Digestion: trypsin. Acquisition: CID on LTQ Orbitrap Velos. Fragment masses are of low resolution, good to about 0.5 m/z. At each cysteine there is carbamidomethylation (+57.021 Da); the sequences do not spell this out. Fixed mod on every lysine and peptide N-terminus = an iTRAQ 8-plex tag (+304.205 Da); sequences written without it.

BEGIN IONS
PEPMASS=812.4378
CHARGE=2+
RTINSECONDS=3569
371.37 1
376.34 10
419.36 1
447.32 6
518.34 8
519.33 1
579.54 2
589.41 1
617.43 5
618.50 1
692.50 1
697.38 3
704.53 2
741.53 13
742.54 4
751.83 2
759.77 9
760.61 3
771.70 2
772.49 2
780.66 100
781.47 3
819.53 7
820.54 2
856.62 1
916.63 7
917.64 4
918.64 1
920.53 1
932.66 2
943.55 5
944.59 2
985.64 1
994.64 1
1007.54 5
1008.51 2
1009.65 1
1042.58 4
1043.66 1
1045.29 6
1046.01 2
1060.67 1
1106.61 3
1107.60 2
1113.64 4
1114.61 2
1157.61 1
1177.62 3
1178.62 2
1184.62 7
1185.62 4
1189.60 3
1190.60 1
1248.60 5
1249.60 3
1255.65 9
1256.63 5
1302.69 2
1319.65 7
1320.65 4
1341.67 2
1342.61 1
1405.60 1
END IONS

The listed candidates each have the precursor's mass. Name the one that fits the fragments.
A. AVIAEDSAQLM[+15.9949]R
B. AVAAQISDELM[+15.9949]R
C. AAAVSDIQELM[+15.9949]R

It's C: AAAVSDIQELM[+15.9949]R. In terms of matched b and y ions, the counts are 5 for A, 7 for B and 17 for C.

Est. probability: 99%
Fragment assignments: 376.34 = b1; 447.32 = b2; 518.34 = b3; 519.33 = b3 M+1; 617.43 = b4; 618.50 = b4 M+1; 819.53 = b6; 820.54 = b6 M+1; 1007.54 = y8; 1008.51 = y8 M+1; 1042.58 = b8-H2O; 1060.67 = b8; 1106.61 = y9; 1107.60 = y9 M+1; 1177.62 = y10; 1178.62 = y10 M+1; 1189.60 = b9; 1190.60 = b9 M+1; 1248.60 = y11; 1249.60 = y11 M+1